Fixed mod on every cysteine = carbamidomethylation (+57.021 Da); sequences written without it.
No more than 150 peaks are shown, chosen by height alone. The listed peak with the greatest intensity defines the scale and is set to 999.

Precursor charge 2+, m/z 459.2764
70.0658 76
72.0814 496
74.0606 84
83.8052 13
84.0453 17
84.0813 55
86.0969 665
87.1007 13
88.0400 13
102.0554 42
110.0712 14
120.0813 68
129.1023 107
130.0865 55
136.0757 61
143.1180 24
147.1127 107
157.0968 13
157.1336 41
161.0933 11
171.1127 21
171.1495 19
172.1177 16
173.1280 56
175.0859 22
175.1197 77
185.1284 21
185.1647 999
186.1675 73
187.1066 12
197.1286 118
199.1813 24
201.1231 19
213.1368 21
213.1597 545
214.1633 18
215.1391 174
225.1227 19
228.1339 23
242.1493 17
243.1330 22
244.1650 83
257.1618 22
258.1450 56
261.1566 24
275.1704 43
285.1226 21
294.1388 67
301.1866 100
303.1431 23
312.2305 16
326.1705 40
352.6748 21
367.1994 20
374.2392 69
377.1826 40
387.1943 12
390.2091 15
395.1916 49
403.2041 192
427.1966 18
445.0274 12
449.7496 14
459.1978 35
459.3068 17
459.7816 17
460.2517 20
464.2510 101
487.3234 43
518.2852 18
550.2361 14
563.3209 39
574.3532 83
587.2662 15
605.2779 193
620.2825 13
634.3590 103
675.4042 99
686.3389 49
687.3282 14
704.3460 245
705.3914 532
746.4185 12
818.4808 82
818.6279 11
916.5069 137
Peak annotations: 70.0658 [immonium P], 72.0814 [immonium V], 84.0813 [immonium K-NH3], 86.0969 [immonium L/I], 87.1007 [immonium L/I M+1], 129.1023 [y1-H2O], 130.0865 [y1-NH3], 136.0757 [immonium Y], 143.1180 [internal AV-CO], 147.1127 [y1], 157.1336 [internal LA-CO], 171.1127 [internal AV], 185.1284 [internal LA], 185.1647 [a2], 186.1675 [a2 M+1], 213.1597 [b2], 214.1633 [b2 M+1], 242.1493 [internal AAV], 244.1650 [y2], 301.1866 [y3], 464.2510 [y4], 563.3209 [y5], 634.3590 [y6], 705.3914 [y7], 818.4808 [y8]
Proposed sequence: VLAAVYGPK (prob. 99%)
Mods: none
Formula: C44H72N10O11
Error: +0.0 ppm
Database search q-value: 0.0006
Observed mass: 916.538 Da
Residues whose order the peaks leave open: none

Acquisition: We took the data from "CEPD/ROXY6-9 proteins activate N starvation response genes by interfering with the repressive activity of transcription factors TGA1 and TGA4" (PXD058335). The biological source of the sample is Arabidopsis thaliana. Experimental condition: strain: Col-0; material: root; treatment: biotin 150 µM, 1 h; extract: streptavidin pull-down of biotinylated proteins. Digestion was done with trypsin. For these measurements the instrument was Q Exactive HF. These are deconvoluted peaks, so an ion of higher charge, the precursor included, can appear at its 1+ m/z.